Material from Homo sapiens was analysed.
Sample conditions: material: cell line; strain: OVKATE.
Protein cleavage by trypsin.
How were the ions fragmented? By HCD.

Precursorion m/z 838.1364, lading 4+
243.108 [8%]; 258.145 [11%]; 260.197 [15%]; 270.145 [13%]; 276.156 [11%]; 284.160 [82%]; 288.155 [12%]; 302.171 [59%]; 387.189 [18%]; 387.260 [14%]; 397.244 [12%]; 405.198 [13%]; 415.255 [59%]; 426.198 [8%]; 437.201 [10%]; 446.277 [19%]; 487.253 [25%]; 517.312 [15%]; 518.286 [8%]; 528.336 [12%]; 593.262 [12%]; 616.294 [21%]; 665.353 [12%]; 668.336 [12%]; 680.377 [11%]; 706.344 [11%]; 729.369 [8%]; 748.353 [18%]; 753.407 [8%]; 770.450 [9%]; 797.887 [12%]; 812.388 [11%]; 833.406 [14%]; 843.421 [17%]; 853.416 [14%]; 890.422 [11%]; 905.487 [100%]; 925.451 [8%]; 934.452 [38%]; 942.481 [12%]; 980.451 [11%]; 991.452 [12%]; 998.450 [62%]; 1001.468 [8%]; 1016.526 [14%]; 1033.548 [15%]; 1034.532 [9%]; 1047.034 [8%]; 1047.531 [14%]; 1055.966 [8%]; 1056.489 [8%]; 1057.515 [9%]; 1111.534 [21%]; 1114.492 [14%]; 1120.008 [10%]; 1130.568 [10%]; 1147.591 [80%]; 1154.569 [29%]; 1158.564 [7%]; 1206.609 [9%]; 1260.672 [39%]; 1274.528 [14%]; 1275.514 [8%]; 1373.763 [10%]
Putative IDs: {"AAATDHRQELIEC(cam)VANSDEQLGEM(ox)FLEEK": 0.99}
PTMs: carbamidomethylation on C13 and oxidation on M24 | Error: -2.2 ppm | Explained intensity: 28% | Backbone bonds with an ion: 16 of 28 | Protein match: Elongation factor G, mitochondrial (GFM1, Q96RP9) | Residues: 244-272 | Order not shown by the fragments: A1-E9, S17-D18, G22-E23, E28-K29
Annotated peaks:
258.145: y2-H2O
276.156: y2
387.189: y3-H2O
405.198: y3
518.286: y4
665.353: y5
668.336: b12++
748.353: b13++
797.887: b14++
812.388: y6
833.406: b15++
890.422: b16++
934.452: y8-CH4SO
980.451: b9
991.452: b18++
998.450: y8
1047.531: y9-CH4SO
1055.966: b19++
1111.534: y9
1120.008: b20++
1206.609: b11